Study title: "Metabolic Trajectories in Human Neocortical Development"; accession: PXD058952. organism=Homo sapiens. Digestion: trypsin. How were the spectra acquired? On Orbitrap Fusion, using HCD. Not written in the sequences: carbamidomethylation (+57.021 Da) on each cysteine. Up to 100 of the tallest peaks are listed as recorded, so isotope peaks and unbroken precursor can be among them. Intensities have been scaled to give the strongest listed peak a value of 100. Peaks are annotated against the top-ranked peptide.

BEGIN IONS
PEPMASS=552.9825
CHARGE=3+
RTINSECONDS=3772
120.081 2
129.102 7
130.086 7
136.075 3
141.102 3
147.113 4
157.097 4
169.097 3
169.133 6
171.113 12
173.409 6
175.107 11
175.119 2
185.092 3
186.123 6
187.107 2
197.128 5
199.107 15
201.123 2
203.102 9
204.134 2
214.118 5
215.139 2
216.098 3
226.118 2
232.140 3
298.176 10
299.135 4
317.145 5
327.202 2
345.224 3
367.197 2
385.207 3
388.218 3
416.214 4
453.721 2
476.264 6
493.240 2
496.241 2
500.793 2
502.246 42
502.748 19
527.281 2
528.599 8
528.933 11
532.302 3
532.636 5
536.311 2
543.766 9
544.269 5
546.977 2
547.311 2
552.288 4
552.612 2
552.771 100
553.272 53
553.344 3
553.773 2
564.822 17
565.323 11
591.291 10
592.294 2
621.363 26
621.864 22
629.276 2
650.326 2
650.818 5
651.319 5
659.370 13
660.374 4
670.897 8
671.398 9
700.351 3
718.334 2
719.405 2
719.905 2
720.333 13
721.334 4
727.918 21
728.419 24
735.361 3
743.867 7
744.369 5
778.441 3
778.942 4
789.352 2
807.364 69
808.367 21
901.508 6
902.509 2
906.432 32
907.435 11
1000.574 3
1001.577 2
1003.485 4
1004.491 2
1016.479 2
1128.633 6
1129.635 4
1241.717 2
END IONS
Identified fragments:
y1-H2O 129.102
y1-NH3 130.086
y1 147.113
a2 175.107
b2-H2O 185.092
y2-H2O 186.123
y2-NH3 187.107
b2 203.102
y2 204.134
internal SAG 216.098
internal PLS 298.176
b3-H2O 299.135
b3 317.145
internal NVL 327.202
internal PLSS 385.207
a4 388.218
b4 416.214
y10 2+ 500.793
y11 2+ 536.311
parent-H2O 3+ 546.977
parent-H2O 3+ 13C 547.311
y12 2+ 564.822
y12 2+ 13C 565.323
y13 2+ 621.363
y13 2+ 13C 621.864
y7 659.370
y7 13C 660.374
y14 2+ 670.897
y14 2+ 13C 671.398
y15-NH3 2+ 719.405
y15-NH3 2+ 13C 719.905
y15 2+ 727.918
y15 2+ 13C 728.419
y16 2+ 778.441
y16 2+ 13C 778.942
y9 901.508
y9 13C 902.509
y10 1000.574
y10 13C 1001.577
y12 1128.633
y12 13C 1129.635
y13 1241.717
Candidate peptides:
* TTNVLGAVNKPLSSAGK: 0.99
Formula: C71H125N21O24 | Monoisotopic mass: 1655.9206 Da | Precursor mass error: +3.0 ppm | Matched intensity: 33% | Bonds covered: 11 of 16 | Neutral mass: 1655.926 Da | Residues whose order the peaks leave open: N9-K10, P11-A15